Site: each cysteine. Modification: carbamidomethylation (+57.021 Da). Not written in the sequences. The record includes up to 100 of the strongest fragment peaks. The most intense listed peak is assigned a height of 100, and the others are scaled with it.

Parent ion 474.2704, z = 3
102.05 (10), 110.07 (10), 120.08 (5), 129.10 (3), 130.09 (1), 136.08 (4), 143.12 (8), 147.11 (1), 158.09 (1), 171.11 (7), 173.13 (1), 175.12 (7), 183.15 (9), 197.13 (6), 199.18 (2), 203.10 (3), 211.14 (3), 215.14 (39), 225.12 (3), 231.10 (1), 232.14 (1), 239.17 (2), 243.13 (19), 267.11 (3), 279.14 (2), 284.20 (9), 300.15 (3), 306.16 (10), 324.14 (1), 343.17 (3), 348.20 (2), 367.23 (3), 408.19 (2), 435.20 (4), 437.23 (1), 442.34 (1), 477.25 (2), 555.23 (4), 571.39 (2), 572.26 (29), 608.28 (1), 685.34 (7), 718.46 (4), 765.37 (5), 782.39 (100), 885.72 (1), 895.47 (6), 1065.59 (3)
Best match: LELGIIPIHEMR (99%)
Calculated mass: 1419.7908 Da | Explained intensity: 87% | Neutral mass: 1419.789 Da
Peaks accounted for: imm. E 102.05, imm. H 110.07, int(LG-CO) 143.12, y1-NH3 158.09, int(LG) 171.11, y1 175.12, int(IP-CO) 183.15, int(IP) 211.14, a2 215.14, b2-H2O 225.12, b2 243.13, int(HE) 267.11, int(LGI) 284.20, int(ELG) 300.15, y2 306.16, y5²⁺ 343.17, int(PIH) 348.20, y3 435.20, int(PIHE) 477.25, y4-NH3 555.23, y4 572.26, int(PIHEM) 608.28, y5 685.34, y6-NH3 765.37, y6 782.39, y7 895.47, y9 1065.59

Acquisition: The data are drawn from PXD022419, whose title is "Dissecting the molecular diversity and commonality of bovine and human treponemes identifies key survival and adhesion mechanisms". The sample: material: cell pellet. The protease here was trypsin. Instrument of acquisition: Q Exactive.